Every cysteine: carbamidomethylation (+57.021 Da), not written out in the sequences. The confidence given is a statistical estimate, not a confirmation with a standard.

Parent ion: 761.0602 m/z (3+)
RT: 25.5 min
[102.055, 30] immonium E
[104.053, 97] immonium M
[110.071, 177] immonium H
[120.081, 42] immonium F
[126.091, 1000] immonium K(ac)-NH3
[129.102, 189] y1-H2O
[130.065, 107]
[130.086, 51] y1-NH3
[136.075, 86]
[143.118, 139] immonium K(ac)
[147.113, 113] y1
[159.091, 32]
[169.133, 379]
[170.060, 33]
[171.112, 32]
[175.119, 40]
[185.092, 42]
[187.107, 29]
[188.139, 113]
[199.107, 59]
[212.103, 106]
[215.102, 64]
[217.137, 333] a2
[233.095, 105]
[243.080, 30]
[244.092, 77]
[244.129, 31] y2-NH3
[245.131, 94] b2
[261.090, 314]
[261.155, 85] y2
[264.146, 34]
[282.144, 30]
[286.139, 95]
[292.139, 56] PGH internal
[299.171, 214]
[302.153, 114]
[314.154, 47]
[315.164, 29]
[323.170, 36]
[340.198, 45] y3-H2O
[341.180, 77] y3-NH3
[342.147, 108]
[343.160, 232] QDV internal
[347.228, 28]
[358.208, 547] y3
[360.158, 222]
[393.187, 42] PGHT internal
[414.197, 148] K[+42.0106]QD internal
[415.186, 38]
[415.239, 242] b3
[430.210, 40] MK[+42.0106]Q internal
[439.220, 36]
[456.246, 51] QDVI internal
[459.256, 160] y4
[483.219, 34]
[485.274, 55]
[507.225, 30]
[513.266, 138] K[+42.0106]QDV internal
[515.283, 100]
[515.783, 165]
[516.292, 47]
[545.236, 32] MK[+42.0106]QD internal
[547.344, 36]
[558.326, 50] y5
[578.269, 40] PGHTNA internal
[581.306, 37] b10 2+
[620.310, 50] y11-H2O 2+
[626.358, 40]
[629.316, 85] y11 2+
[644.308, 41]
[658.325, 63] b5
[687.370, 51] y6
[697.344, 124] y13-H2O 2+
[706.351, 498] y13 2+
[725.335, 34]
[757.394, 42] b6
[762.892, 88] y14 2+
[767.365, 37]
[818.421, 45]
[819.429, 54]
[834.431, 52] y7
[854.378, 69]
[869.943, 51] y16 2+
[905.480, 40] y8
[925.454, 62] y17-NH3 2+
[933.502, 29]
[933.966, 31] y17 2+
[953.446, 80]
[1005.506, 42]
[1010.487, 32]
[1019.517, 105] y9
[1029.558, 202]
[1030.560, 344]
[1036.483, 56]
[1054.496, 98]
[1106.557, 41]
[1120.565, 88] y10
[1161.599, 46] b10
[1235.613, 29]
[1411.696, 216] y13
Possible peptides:
#1 LMK[+42.0106]QDVIPGHTNAFEVTPNK [firm, 99%]
Mods: acetylation on K3 | Elemental formula: C101H161N27O31S | Mass error: +0.7 ppm | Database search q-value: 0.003 | Measured neutral mass: 2280.159 Da | Specificity: one end was not made by the enzyme

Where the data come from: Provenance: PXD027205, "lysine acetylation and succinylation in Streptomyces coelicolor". Organism of origin: Streptomyces coelicolor. Sample conditions: strain: M145; material: mycelium cells; medium: TSB with 50 mM glucose; time: log phase, 2 days. Digest: trypsin. Peptides were fragmented with HCD and the spectra were recorded on Q Exactive HF-X.